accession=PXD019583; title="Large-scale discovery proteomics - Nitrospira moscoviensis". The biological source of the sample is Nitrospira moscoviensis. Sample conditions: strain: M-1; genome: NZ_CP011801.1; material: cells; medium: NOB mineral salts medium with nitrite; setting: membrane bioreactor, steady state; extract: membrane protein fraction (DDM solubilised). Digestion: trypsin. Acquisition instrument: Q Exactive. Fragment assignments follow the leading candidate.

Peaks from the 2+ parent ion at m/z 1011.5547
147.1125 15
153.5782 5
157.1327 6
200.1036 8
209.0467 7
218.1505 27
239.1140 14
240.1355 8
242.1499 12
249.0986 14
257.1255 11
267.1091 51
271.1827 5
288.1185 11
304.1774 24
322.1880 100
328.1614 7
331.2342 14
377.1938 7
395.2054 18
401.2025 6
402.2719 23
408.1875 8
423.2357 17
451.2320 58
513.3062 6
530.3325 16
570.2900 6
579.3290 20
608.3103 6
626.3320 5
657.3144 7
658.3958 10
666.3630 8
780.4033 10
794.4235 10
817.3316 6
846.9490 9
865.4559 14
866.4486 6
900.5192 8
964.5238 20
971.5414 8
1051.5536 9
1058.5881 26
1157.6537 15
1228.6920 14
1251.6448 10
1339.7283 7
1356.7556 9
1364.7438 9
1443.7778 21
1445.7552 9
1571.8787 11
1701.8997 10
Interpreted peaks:
147.11	y1
218.15	y2
331.23	y3
402.27	y4
530.33	y5
658.40	y6
900.52	y8
971.54	y9
1058.59	y10
1157.65	y11
1228.69	y12
1356.76	y13
1443.78	y14
1571.88	y15
322.19	b3
451.23	b4
579.33	b5
666.36	b6
794.42	b7
865.46	b8
964.52	b9
1051.55	b10
1251.64	b12
626.33	b12 2+
1364.74	b13
513.31	y5-NH3
1339.73	y13-NH3
304.18	b3-H2O
157.13	a2
423.24	a4
200.10	internal QA
239.11	internal HE-CO
242.15	internal IQ
249.10	internal HE-H2O
257.13	internal QQ
267.11	internal HE
288.12	internal SAE
328.16	internal QQA
377.19	internal HEK-H2O
395.21	internal HEK
401.20	internal SAEI
Best candidate: AIHEKSQAVSAEIQQALAK
Est. probability: 99%
Calculated mass: 2021.0906 Da | Share of listed intensity explained: 87% | Cleavages seen: 16 of 18 | Protein's organism: Nitrospira moscoviensis | Order not shown by the fragments: A1-H3